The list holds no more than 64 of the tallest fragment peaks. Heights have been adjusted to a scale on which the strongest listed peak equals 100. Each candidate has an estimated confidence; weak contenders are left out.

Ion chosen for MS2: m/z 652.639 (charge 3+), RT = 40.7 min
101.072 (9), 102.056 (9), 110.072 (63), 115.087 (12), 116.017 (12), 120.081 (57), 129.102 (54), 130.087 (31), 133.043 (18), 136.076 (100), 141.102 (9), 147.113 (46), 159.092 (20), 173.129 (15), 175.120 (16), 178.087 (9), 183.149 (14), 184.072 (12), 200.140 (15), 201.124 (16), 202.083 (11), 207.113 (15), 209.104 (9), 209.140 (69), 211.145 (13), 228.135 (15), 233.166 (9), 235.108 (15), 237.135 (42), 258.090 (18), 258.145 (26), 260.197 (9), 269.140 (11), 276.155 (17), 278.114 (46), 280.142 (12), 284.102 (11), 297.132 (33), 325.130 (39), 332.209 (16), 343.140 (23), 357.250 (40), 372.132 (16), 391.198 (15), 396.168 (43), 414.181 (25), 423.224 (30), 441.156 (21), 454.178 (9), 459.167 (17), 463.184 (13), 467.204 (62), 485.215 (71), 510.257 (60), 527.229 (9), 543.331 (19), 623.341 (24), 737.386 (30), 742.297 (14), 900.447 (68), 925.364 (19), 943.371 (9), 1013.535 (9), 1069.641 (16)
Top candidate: [+42.0106]-YHAAPC[+57.0215]NSIYNISFEK
Reliability: high, 99%
Chemical formula: C88H126N22O27S | Neutral mass: 1954.895 Da | Residues whose order the peaks leave open: Y1-H2, P5-C6, N7-S8
Peak assignments: 147.113 (y1); 276.155 (y2); 423.224 (y3); 510.257 (y4); 623.341 (y5); 737.386 (y6); 900.447 (y7); 1013.535 (y8); 343.140 (b2); 414.181 (b3); 485.215 (b4); 742.297 (b6); 943.371 (b8); 129.102 (y1-H2O); 130.087 (y1-NH3); 258.145 (y2-H2O); 325.130 (b2-H2O); 396.168 (b3-H2O); 467.204 (b4-H2O); 925.364 (b8-H2O); 463.184 (b8-H2O^2); 178.087 (a1); 173.129 (SI-CO internal); 184.072 (NS-H2O internal); 200.140 (NI-CO internal); 201.124 (SI internal); 202.083 (NS internal); 207.113 (SF-CO internal); 209.104 (HA internal); 228.135 (NI internal); 235.108 (SF internal); 258.090 (PC[+57.0215] internal); 278.114 (YN internal); 280.142 (HAA internal); 372.132 (PC[+57.0215]N internal); 391.198 (IYN internal); 459.167 (PC[+57.0215]NS internal); 102.056 (imm. E); 110.072 (imm. H); 120.081 (imm. F); 133.043 (imm. C(cam)); 136.076 (imm. Y)

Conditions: Material from Homo sapiens was analysed. The proteins were cleaved with trypsin. The technique used to fragment the peptides was HCD.